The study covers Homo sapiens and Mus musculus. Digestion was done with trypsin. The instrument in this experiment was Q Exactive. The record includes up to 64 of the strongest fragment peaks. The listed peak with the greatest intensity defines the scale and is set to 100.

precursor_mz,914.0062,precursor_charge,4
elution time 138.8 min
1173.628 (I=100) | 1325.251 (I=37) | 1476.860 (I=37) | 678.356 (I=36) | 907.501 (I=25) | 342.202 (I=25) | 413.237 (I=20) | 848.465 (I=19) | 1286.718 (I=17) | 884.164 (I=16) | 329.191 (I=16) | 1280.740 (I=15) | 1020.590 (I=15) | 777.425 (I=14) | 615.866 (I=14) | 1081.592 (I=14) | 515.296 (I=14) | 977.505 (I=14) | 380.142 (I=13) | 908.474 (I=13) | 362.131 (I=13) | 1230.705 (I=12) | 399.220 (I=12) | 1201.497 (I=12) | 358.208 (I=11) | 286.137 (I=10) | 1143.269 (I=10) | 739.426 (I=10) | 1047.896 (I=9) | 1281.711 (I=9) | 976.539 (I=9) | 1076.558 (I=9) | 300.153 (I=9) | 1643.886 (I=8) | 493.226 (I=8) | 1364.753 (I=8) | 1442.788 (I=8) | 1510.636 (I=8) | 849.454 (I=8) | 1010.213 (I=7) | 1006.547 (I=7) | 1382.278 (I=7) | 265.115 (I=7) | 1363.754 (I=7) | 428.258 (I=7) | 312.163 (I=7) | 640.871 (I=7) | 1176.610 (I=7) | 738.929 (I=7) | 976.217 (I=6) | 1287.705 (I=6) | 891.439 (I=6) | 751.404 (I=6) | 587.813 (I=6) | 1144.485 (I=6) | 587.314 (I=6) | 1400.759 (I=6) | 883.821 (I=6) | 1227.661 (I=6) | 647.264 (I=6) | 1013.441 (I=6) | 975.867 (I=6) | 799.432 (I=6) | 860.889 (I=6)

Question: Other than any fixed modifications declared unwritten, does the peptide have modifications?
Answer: No, none to report.

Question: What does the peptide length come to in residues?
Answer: 33 residues in total.

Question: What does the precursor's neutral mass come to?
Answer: Neutral mass: 3651.996 Da; formula: (m/z − 1.00728) × 4.

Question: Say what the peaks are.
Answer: int. TY = 265.12; int. DAV = 286.14; int. LDA = 300.15; y3-NH3 = 312.16; y3 = 329.19; b3 = 342.20; int. PFL = 358.21; int. DTY-H2O = 362.13; int. DTY = 380.14; int. LDAV = 399.22; b4 = 413.24; y4 = 428.26; int. DTYI = 493.23; y5 = 515.30; y11++ = 587.31; y11++ isotope = 587.81; y6 = 678.36; y7 = 777.43; y8 = 848.47; y24+++ = 883.82; b8 = 891.44; y26+++ = 975.87; y9 = 977.51; y28+++ = 1047.90; y10 = 1076.56; y11 = 1173.63; y12 = 1286.72; y24++ = 1325.25; y15 = 1643.89

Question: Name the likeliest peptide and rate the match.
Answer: LLDAVDTYIPVPARDLEKPFLLPVEAVYSVPGR (99%)

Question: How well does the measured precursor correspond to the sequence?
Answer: Error in ppm: +1.1 (calculated m/z 914.0052).

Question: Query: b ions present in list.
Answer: b3, b4 and b8.

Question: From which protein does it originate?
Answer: Elongation factor Tu, mitochondrial (TUFM, P49411, Homo sapiens), residues 242 to 274.